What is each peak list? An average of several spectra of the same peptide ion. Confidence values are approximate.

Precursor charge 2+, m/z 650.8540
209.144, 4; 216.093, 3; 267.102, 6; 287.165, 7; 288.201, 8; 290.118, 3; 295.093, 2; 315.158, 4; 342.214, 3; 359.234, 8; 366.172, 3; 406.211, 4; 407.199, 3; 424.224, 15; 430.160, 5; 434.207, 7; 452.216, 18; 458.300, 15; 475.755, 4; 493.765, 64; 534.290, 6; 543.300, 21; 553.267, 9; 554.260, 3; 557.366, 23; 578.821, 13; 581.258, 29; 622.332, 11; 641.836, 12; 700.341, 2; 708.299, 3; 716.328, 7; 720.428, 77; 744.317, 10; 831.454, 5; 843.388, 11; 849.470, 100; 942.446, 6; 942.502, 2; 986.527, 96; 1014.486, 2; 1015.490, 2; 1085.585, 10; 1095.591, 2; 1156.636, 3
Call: GSAVHEYVVALR
Conf.: 99%
Other candidates: -
PTMs: none
Formula: C58H93N17O17
Calculated monoisotopic mass: 1299.6935 Da
Explained intensity: 94%
Cleavages seen: 10 of 11
Order not shown by the fragments: L11-R12
Fragment ions: y_2 288.201, y_3 359.234, y_4 458.300, y_5 557.366, y_6 720.428, y_7 849.470, y_8 986.527, y_8^2+ 493.765, y_9 1085.585, y_9^2+ 543.300, y_10 1156.636, y_10^2+ 578.821, y_11^2+ 622.332, b_3 216.093, b_4 315.158, b_5 452.216, b_6 581.258, b_7 744.317, b_8 843.388, b_9 942.446, y_7-H2O 831.454, y_9-H2O^2+ 534.290, b_5-H2O 434.207, a_4 287.165, a_5 424.224, a_6 553.267, a_7 716.328, p-H2O^2+ 641.836, int. HE 267.102, int. VHE 366.172, int. HEY 430.160

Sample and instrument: This one is from Zea mays. Method used for fragmentation: CID.